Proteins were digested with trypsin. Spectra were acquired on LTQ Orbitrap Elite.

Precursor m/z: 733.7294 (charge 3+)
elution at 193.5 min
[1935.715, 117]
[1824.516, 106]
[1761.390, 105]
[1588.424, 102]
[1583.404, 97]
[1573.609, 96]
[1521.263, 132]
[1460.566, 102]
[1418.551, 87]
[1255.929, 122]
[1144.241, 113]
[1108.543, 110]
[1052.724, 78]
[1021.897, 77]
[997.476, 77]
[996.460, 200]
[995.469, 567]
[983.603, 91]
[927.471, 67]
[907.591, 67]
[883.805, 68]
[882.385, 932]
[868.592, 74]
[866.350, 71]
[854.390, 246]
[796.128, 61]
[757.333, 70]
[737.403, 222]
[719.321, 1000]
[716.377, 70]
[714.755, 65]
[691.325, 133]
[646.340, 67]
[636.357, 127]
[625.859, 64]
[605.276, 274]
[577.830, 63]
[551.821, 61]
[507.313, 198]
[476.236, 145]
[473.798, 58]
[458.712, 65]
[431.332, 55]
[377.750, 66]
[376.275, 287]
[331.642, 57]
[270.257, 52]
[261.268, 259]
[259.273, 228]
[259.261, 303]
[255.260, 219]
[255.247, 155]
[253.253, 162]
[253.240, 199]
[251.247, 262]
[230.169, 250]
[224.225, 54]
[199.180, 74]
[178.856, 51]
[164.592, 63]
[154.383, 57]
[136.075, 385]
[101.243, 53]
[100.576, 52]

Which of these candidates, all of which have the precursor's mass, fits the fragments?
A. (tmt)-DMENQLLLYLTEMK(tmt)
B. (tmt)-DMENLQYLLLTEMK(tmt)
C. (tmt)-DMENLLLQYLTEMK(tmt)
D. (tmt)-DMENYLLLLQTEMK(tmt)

Best fit: D

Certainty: very high
Fragment assignments: 376.275 = y1 +K(tmt); 507.313 = y2 +M; 636.357 = y3 +E; 737.403 = y4 +T; 476.236 = b2 +(tmt)-DM; 605.276 = b3 +E; 719.321 = b4 +N; 882.385 = b5 +Y; 995.469 = b6 +L; 1108.543 = b7 +L; 691.325 = a4; 854.390 = a5; 136.075 = Y immonium; 230.169 = cleaved tag